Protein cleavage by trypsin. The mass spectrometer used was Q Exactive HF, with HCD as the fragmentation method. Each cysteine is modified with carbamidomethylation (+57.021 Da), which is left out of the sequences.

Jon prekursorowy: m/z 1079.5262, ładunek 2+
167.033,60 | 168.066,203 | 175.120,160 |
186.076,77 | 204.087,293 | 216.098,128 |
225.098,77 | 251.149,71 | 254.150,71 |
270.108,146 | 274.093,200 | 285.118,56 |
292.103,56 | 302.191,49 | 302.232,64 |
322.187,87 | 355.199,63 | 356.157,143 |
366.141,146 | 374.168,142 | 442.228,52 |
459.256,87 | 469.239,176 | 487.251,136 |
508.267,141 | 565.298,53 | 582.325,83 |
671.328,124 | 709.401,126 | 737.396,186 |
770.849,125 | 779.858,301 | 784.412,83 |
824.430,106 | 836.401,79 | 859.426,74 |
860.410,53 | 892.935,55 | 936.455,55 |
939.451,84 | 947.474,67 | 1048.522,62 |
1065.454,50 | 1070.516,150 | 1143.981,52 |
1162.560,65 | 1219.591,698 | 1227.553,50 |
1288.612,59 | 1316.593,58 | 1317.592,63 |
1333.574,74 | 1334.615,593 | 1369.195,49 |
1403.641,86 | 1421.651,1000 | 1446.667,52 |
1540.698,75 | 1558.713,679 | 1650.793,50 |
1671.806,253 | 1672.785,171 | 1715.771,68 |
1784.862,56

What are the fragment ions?
1421.651 is y11; 1219.591 is y9; 1558.713 is y12; 1334.615 is y10; 779.858 is y12++; 1671.806 is y13; 737.396 is b7; 469.239 is b5-H2O; 175.120 is y1; 1070.516 is precursor-H2O++; 270.108 is b3-NH3; 356.157 is b4-H2O; 374.168 is b4; 508.267 is y3; 487.251 is b5; 216.098 is int. SQ; 709.401 is a7; 770.849 is y12-H2O++; 671.328 is y4; 824.430 is b8; 459.256 is a5; 322.187 is y2; 1403.641 is y11-H2O; 939.451 is b9; 784.412 is y5; 582.325 is b6-H2O; 836.401 is y13++; 225.098 is int. HS; 1540.698 is y12-H2O; 251.149 is int. LH; 947.474 is y6; 1162.560 is y8; 1317.592 is y10-NH3; 1048.522 is y7; 1316.593 is y10-H2O; 1784.862 is y14; 936.455 is y15++; 892.935 is y14++; 1650.793 is b15

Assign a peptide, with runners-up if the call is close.
ASQSLLHSN[Deamidated]GNTYLYWFR
Posterior probability: 0.99
Also possible: none close